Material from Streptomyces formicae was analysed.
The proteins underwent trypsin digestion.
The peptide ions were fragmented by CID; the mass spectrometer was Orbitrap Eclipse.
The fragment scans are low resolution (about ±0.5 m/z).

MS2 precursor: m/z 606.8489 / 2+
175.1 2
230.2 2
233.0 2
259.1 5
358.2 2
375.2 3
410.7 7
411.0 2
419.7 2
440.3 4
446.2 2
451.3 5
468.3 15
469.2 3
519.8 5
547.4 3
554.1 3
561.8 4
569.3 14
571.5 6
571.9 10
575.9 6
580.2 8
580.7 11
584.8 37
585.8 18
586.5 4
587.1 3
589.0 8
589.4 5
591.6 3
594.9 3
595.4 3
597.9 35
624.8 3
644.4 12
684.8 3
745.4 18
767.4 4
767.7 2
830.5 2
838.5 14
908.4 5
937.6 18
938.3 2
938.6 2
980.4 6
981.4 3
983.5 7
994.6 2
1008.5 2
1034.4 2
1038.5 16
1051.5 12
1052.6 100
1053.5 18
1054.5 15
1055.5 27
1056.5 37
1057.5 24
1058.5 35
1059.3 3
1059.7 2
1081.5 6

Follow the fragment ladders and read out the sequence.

At charge 2+, a precursor m/z of 606.8489 gives a neutral mass of 1211.683 Da.

Start at 19.018 (water plus a proton) and follow the y series from the C-terminus:
y1 175.1: +156.1 = R
y3 375.2: +200.1 = possibly A + E, or L/I + S, or T + V (order not shown)
y5 547.4: +172.2 = possibly A + T, or D + G (order not shown)
y6 644.4: +97.0 = P
y7 745.4: +101.0 = T
End of the y ladder to MH+: 467.3 = Y with the terminal +304.21

b-ion series, N-terminus onward, starting at 1.007 (a proton):
b1 468.3: +467.3 = Y with the terminal +304.21
b2 569.3: +101.0 = T
b4 767.4: +198.1 = possibly P + T, or V + V (order not shown)
b5 838.5: +71.1 = A
b6 937.6: +99.1 = V
b7 1038.5: +100.9 = T
End of the b ladder to MH+ - H2O: 156.2 = R

Across the two ladders, b 767.4 to the complement of y 547.4: 101.1 = T

So the match is (tmtpro)-YTPTAVTR, and its mass works out to 1211.683 Da.

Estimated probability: 99%
Interpreted peaks: y(1) at 175.1 | y(2)-NH3 at 259.1 | y(3)-NH3 at 358.2 | y(3) at 375.2 | a(1) at 440.3 | b(1) at 468.3 | b(1) 13C at 469.2 | y(5) at 547.4 | b(2) at 569.3 | precursor-H2O(2+) at 597.9 | y(6) at 644.4 | y(7) at 745.4 | b(4) at 767.4 | b(5) at 838.5 | b(6) at 937.6 | b(7) at 1038.5